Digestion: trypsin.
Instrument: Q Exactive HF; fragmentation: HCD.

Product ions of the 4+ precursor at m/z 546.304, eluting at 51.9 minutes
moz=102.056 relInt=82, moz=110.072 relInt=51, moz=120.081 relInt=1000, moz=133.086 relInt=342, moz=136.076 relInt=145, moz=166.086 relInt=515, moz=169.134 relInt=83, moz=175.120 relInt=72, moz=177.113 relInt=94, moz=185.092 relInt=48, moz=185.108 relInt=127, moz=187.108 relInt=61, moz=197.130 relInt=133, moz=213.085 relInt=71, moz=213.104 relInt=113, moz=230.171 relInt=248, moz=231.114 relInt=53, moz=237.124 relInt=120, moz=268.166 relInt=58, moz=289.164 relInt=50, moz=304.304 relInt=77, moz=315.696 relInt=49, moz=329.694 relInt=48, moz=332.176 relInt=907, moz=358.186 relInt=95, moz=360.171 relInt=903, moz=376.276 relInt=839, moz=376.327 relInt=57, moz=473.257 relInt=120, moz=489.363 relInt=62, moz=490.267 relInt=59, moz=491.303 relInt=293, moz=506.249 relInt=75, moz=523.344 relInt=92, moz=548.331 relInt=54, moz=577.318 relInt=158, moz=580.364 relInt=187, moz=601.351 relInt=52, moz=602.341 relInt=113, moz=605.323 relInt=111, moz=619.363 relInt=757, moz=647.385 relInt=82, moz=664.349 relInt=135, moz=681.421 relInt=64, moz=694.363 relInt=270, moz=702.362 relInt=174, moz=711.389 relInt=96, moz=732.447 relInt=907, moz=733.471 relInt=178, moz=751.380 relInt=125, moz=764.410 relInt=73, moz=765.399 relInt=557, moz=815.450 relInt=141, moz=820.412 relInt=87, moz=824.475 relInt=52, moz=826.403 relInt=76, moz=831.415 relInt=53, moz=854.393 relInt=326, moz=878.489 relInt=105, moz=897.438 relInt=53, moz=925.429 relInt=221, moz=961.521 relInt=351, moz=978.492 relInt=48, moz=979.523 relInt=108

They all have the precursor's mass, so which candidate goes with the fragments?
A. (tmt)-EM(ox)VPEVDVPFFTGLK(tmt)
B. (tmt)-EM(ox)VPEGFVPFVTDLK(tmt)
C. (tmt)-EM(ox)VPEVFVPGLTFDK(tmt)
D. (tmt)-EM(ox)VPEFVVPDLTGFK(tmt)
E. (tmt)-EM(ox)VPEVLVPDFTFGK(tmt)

(tmt)-EM(ox)VPEFVVPDLTGFK(tmt) (D). Count the b and y ions that match: 6 for A, 6 for B, 6 for C, 9 for D and 7 for E.

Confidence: 0.99
Annotated peaks:
immonium F: 120.081
y1: 376.276
intact tag: 230.171
y3: 580.364
b4: 702.362
a3: 577.318
b3: 605.323
y2: 523.344
immonium E: 102.056
b2: 506.249
y4: 681.421
b5: 831.415
b6: 978.492